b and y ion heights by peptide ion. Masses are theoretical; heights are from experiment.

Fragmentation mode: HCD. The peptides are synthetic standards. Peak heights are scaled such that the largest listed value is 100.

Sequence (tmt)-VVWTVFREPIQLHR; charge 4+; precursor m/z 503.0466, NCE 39
(156.593,5.0) y2++
(175.119,57.0) y1
(213.135,3.0) y3++
(312.178,29.0) y2
(329.239,67.0) b1
(382.232,2.0) y6++
(425.262,47.0) y3
(428.307,100.0) b2
(524.804,6.0) y8++
(553.320,51.0) y4
(559.340,18.0) b7++
(598.338,59.0) y9++
(614.386,31.0) b3
(623.861,65.0) b8++
(647.873,48.0) y10++
(666.405,4.0) y5
(672.387,34.0) b9++
(698.396,47.0) y11++
(715.434,38.0) b4
(728.929,17.0) b10++
(763.457,13.0) y6
(791.436,4.0) y12++
(792.959,6.0) b11++
(814.502,3.0) b5
(892.500,5.0) y7

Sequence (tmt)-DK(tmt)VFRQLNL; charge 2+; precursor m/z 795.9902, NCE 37
(246.145,6.9) y2
(345.197,37.9) b1
(474.800,4.6) b4++
(552.850,37.9) b5++
(616.879,23.0) b6++
(623.895,100.0) y8++
(643.389,11.5) y5
(673.421,26.4) b7++
(702.455,11.5) b2
(730.443,57.5) b8++
(790.457,13.8) y6
(801.523,9.2) b3
(889.525,6.9) y7
(948.592,6.9) b4
(1246.783,18.4) y8

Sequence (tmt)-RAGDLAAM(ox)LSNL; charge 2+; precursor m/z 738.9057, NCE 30
(246.145,23.1) y2
(333.177,15.4) y3
(442.761,15.4) b7++
(516.279,100.0) b8++
(572.821,61.5) b9++
(616.337,69.2) b10++
(629.357,53.9) b4
(673.358,100.0) b11++
(742.441,7.7) b5
(813.478,15.4) b6
(884.515,23.1) b7
(1031.551,15.4) b8
(1144.635,7.7) b9

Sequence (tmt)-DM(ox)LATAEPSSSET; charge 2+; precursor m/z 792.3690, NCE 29
(120.066,2.0) y1
(336.140,2.0) y3
(345.197,7.0) b1
(423.172,3.0) y4
(492.233,2.0) b2
(605.317,6.0) b3
(607.257,38.0) y6
(676.354,16.0) b4
(736.300,2.0) y7
(777.401,14.0) b5
(848.439,22.0) b6
(977.481,100.0) b7
(1161.566,5.0) b9
(1248.598,3.0) b10
(1335.630,3.0) b11

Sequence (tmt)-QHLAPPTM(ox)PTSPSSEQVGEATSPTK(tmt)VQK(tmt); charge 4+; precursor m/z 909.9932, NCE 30
(304.690,2.6) b3++
(340.208,7.9) b4++
(358.229,5.3) b1
(376.276,5.3) y1
(388.734,5.3) b5++
(487.785,5.3) b7++
(495.288,13.2) b2
(504.334,2.6) y2
(561.302,13.2) b8++
(579.884,5.3) y6++
(608.372,21.1) b3
(623.400,5.3) y7++
(673.924,5.3) y8++
(679.409,100.0) b4
(703.869,2.6) b11++
(709.443,7.9) y9++
(744.414,7.9) y17+++
(773.425,2.6) y18+++
(773.964,2.6) y10++
(802.475,31.6) y11++
(839.458,10.5) y20+++
(852.009,10.5) y12++
(903.948,2.6) b15++
(916.038,7.9) y13++
(967.978,2.6) b16++
(974.562,2.6) b7
(986.855,7.9) y24+++
(1024.075,7.9) y15++
(1067.591,5.3) y16++
(1116.118,34.2) y17++
(1121.598,13.2) b8
(1158.761,5.3) y6
(1159.634,7.9) y18++
(1258.684,15.8) y20++

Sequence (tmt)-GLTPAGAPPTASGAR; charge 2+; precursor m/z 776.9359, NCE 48
(175.119,30.0) y1
(246.156,3.0) y2
(287.192,100.0) b1
(303.178,7.0) y3
(330.177,2.0) y7++
(378.704,2.0) y8++
(390.210,8.0) y4
(400.276,62.0) b2
(461.247,8.0) y5
(501.323,45.0) b3
(562.294,3.0) y6
(659.347,7.0) y7
(669.413,11.0) b5
(726.435,27.0) b6
(756.400,21.0) y8
(797.472,12.0) b7
(827.437,3.0) y9
(884.458,4.0) y10
(955.496,3.0) y11
(1052.548,13.0) y12

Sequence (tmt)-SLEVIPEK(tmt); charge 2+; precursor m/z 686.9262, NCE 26
(317.202,11.1) b1
(376.276,22.2) y1
(559.329,22.2) b3
(602.371,100.0) y3
(658.397,44.4) b4
(715.455,22.2) y4
(771.481,77.8) b5
(814.524,11.1) y5
(943.566,11.1) y6

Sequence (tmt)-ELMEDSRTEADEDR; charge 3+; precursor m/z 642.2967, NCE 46
(175.119,100.0) y1
(290.146,30.0) y2
(359.213,40.0) b1
(419.188,30.0) y3
(472.297,35.0) b2
(534.215,6.0) y4
(539.742,14.0) y9++
(603.337,19.0) b3
(605.253,15.0) y5
(660.819,2.0) b9++
(732.380,10.0) b4
(734.295,8.0) y6
(753.851,3.0) b11++
(835.343,15.0) y7
(847.407,20.0) b5
(934.439,2.0) b6

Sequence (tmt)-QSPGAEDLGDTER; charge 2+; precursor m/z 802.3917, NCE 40
(175.119,67.0) y1
(304.162,10.0) y2
(358.229,80.0) b1
(405.209,100.0) y3
(445.261,51.0) b2
(520.236,5.0) y4
(577.258,10.0) y5
(580.265,1.0) y11++
(599.335,15.0) b4
(670.372,13.0) b5
(690.342,88.0) y6
(799.415,10.0) b6
(805.369,13.0) y7
(914.442,43.0) b7
(934.411,4.0) y8
(1005.448,3.0) y9
(1027.526,3.0) b8
(1062.470,11.0) y10
(1084.547,3.0) b9
(1159.523,26.0) y11
(1199.574,9.0) b10
(1246.555,14.0) y12

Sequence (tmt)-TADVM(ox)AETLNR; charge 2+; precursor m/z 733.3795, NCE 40
(175.119,45.0) y1
(289.162,8.0) y2
(331.218,32.0) b1
(402.246,28.0) y3
(503.294,34.0) y4
(517.282,100.0) b3
(616.350,34.0) b4
(632.336,5.0) y5
(703.373,14.0) y6
(763.386,6.0) b5
(834.423,3.0) b6
(949.477,1.0) y8
(963.465,2.0) b7

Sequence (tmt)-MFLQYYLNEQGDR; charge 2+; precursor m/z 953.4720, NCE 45
(175.119,63.0) y1
(290.146,4.0) y2
(347.167,7.0) y3
(361.211,100.0) b1
(475.226,19.0) y4
(508.279,72.0) b2
(604.269,3.0) y5
(621.363,37.0) b3
(718.311,4.0) y6
(749.422,53.0) b4
(831.396,3.0) y7
(912.485,14.0) b5
(994.459,4.0) y8
(1075.548,2.0) b6
(1157.522,2.0) y9
(1285.581,1.0) y10

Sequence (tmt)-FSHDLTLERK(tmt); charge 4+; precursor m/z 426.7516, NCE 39
(266.692,16.1) y2++
(301.168,34.4) b3++
(331.213,4.3) y3++
(358.682,80.7) b4++
(376.276,28.0) y1
(377.239,53.8) b1
(387.755,9.7) y4++
(414.245,5.4) y8+++
(415.224,5.4) b5++
(438.279,38.7) y5++
(443.256,3.2) y9+++
(443.577,3.2) b9+++
(464.271,100.0) b2
(465.748,2.1) b6++
(494.821,57.0) y6++
(552.335,53.8) y7++
(601.330,4.3) b3
(620.864,2.1) y8++
(664.380,3.2) y9++
(716.357,7.5) b4

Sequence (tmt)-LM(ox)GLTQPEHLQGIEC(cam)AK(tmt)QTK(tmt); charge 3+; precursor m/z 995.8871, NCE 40
(343.254,100.0) b1
(376.276,92.2) y1
(477.323,57.8) y2
(481.824,7.8) y4++
(490.290,14.1) b2
(517.342,12.5) y5++
(547.311,25.0) b3
(605.382,51.6) y3
(626.831,26.6) b9++
(660.395,40.6) b4
(661.879,18.8) y7++
(746.932,23.4) y9++
(761.443,29.7) b5
(810.961,17.2) y10++
(867.503,29.7) y11++
(889.501,87.5) b6
(936.032,23.4) y12++
(962.640,37.5) y4
(1033.677,25.0) y5
(1049.080,34.4) y14++
(1115.597,67.2) b8
(1193.708,43.8) y6
(1305.693,12.5) b19++
(1322.750,45.3) y7
(1435.834,12.5) y8
(1492.856,43.8) y9
(1620.914,28.1) y10
(1733.998,9.4) y11

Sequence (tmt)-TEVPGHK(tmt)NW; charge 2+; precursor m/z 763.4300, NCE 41
(205.097,4.0) y1
(331.218,21.0) b1
(460.260,100.0) b2
(559.329,40.0) b3
(661.385,4.0) b8++
(676.398,20.0) y3
(713.403,6.0) b5
(813.457,15.0) y4
(850.462,8.0) b6
(870.478,6.0) y5
(967.531,46.0) y6
(1066.599,5.0) y7